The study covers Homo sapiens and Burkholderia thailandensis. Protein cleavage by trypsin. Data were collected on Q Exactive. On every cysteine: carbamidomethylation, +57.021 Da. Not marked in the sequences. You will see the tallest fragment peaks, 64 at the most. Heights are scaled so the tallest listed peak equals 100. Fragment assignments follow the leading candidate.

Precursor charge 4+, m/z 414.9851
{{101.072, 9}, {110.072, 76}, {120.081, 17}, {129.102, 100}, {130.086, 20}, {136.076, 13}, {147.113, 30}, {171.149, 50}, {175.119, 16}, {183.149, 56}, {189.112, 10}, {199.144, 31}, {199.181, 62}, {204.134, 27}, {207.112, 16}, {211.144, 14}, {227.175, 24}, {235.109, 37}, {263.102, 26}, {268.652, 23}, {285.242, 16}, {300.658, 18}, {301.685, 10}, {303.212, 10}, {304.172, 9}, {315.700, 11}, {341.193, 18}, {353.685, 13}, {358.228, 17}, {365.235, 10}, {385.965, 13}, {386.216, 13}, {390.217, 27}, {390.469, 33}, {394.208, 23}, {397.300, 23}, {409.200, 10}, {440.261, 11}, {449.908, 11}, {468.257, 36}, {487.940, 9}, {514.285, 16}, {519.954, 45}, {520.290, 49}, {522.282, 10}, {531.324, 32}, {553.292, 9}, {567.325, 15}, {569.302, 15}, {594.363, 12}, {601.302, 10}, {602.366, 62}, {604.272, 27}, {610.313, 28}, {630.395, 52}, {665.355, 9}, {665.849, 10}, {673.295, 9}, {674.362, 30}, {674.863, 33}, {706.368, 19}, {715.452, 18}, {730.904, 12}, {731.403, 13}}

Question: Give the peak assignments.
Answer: 129.102 is y1-H2O, 110.072 is immonium H, 520.290 is y14+++ M+1, 519.954 is y14+++, 390.469 is y14++++ M+1, 674.863 is y12++ M+1, 147.113 is y1, 674.362 is y12++, 610.313 is y11++, 204.134 is y2, 390.217 is y14++++, 130.086 is y1-NH3, 706.368 is y6, 341.193 is y3, 569.302 is y5, 211.144 is b4-NH3++, 731.403 is y13++ M+1, 353.685 is y6++, 730.904 is y13++, 449.908 is y12+++, 440.261 is y4, 409.200 is y7-NH3++, 665.849 is y12-NH3++, 601.302 is y11-H2O++, 101.072 is immonium Q, 665.355 is y12-H2O++, 553.292 is y10++

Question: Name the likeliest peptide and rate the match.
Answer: VPLKNGTLQHEVHGK
P(correct): 0.99